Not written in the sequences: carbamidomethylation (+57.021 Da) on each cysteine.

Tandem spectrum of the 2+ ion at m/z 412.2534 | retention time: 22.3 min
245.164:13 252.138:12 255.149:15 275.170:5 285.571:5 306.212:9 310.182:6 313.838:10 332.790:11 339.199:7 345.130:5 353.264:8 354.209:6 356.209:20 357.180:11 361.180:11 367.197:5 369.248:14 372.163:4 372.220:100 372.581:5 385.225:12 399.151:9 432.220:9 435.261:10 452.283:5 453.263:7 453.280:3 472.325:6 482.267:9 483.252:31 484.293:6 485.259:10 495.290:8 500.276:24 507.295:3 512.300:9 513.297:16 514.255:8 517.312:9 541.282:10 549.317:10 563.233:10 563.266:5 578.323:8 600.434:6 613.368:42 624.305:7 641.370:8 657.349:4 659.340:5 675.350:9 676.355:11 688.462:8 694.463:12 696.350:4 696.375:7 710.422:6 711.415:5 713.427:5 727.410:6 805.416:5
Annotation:
275.170: y_3
306.212: b_3-H2O
339.199: internal PLQ
354.209: y_4-H2O
372.220: y_4
435.261: b_4-NH3
452.283: b_4
483.252: y_5-NH3
500.276: y_5
613.368: y_6
710.422: y_7
Possible peptides: {"LPLQPAGK": 0.99}
Modifications: none
Monoisotopic mass: 822.4963 Da
Explained intensity: 37%
Bond coverage: 5 of 7
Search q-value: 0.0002
Neutral mass: 822.492 Da

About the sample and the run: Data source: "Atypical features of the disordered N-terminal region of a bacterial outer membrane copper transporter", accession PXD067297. The biological source of the sample is Caulobacter vibrioides NA1000. Sample conditions: strain: NA1000; medium: PYE. Proteins were cut into peptides with trypsin. What were the spectra measured on? timsTOF Pro.